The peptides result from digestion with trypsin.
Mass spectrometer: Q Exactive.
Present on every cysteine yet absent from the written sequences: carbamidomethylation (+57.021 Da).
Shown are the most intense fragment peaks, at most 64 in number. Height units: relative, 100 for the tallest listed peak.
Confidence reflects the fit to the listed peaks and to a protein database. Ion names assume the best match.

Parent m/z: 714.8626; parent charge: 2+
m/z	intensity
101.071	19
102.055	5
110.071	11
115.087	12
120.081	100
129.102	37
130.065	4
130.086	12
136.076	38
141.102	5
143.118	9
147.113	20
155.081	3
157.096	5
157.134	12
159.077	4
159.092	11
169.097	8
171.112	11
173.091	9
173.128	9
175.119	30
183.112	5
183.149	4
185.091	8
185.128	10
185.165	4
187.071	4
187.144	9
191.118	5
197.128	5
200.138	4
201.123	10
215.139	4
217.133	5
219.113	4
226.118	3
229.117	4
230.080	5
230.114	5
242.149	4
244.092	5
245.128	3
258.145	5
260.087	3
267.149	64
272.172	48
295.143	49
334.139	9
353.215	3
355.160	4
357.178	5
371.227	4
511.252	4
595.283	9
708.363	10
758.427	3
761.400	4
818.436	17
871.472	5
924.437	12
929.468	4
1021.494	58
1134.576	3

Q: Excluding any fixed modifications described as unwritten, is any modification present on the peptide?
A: Modifications to report: none.

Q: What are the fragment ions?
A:
y1 175.119
y5 595.283
y6 708.363
y8 924.437
y9 1021.494
y9++ 511.252
y10 1134.576
b2 295.143
a2 267.149
internal-PS-CO 157.096
internal-LA-CO 157.134
internal-GE-CO 159.077
internal-PS 185.091
internal-LA 185.128
internal-GE 187.071
imm(E) 102.055
imm(F) 120.081
imm(Y) 136.076

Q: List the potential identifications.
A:
  FFIPSELAYGER (firm)

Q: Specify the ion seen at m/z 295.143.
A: The annotation at m/z 295.143 is b2, which stands for the first 2 residues (FF), charge 1+.

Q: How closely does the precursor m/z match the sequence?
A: The mass error is +1.5 ppm, as the calculated m/z is 714.8615.

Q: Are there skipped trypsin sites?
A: Count: 0.